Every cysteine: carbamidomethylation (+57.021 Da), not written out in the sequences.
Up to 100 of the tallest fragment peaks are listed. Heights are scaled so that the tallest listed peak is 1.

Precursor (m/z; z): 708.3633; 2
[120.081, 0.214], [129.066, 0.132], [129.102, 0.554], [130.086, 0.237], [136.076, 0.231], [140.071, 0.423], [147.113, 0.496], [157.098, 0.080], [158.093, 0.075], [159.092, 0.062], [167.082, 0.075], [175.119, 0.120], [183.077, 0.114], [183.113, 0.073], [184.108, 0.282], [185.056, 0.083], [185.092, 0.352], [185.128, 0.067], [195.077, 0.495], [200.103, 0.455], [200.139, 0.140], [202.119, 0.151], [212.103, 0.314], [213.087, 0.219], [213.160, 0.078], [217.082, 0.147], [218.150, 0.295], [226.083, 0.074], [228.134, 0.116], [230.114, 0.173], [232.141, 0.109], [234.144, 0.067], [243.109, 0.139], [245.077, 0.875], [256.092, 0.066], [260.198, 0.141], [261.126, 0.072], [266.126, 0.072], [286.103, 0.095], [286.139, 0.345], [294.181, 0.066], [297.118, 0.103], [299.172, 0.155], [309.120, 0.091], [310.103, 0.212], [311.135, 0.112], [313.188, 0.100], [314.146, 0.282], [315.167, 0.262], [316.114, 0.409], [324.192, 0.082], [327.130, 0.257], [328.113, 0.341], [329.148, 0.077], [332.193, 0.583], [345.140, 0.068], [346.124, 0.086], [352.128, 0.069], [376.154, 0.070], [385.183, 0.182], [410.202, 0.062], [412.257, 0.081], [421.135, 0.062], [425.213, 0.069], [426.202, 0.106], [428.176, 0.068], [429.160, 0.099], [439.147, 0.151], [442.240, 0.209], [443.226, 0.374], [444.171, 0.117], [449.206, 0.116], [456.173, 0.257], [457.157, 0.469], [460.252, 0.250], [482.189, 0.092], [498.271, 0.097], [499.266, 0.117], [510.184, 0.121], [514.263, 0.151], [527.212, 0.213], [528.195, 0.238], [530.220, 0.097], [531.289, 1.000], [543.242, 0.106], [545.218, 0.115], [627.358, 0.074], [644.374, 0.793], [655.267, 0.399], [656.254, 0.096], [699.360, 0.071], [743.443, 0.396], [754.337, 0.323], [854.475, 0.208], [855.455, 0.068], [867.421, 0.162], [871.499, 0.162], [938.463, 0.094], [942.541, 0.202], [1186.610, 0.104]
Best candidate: QTDEAQVIAQNAK
Reliability: confident, 99%
PTMs: none
Molecular formula: C58H98N18O23
Matched intensity: 70%
Cleavages seen: 11 of 12
Organism: Treponema denticola
Residues whose order the peaks leave open: Q1-T2
Explained peaks: [(129.102, "y1-H2O"), (130.086, "y1-NH3"), (147.113, "y1"), (185.128, "int(IA)"), (200.103, "int(AQ)"), (200.139, "y2-H2O"), (202.119, "a2"), (212.103, "b2-H2O"), (213.087, "b2-NH3"), (213.160, "int(VI)"), (217.082, "int(TD)"), (218.150, "y2"), (228.134, "int(QV)"), (230.114, "b2"), (243.109, "int(QN)"), (245.077, "int(DE)"), (299.172, "int(AQV)"), (311.135, "int(EAQ-H2O)"), (313.188, "int(IAQ)"), (314.146, "int(AQN)"), (315.167, "y3-NH3"), (316.114, "int(DEA)"), (327.130, "b3-H2O"), (328.113, "b3-NH3"), (329.148, "int(EAQ)"), (332.193, "y3"), (345.140, "b3"), (346.124, "int(TDE)"), (385.183, "int(AQNA)"), (412.257, "int(AQVI)"), (442.240, "y4-H2O"), (443.226, "y4-NH3"), (444.171, "int(DEAQ)"), (456.173, "b4-H2O"), (457.157, "b4-NH3"), (460.252, "y4"), (514.263, "y5-NH3"), (527.212, "b5-H2O"), (528.195, "b5-NH3"), (531.289, "y5"), (545.218, "b5"), (644.374, "y6"), (655.267, "b6-H2O"), (656.254, "b6-NH3"), (699.360, "precursor-H2O++"), (743.443, "y7"), (754.337, "b7-H2O"), (854.475, "y8-NH3"), (867.421, "b8-H2O"), (871.499, "y8"), (938.463, "b9-H2O"), (942.541, "y9"), (1186.610, "y11")]

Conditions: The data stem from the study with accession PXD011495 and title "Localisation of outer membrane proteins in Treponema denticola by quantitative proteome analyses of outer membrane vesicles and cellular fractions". Source organism: Treponema denticola ATCC 35405. Label-free proteomics of Treponema denticola outer membrane vesicles and cellular fractions to localise outer membrane proteins and lipoproteins. Whole cell samples are compared with other fractions across replicates. Conditions of this sample: strain: ATCC 35405. Digestion protease: trypsin. Instrument and fragmentation method: Q Exactive, HCD.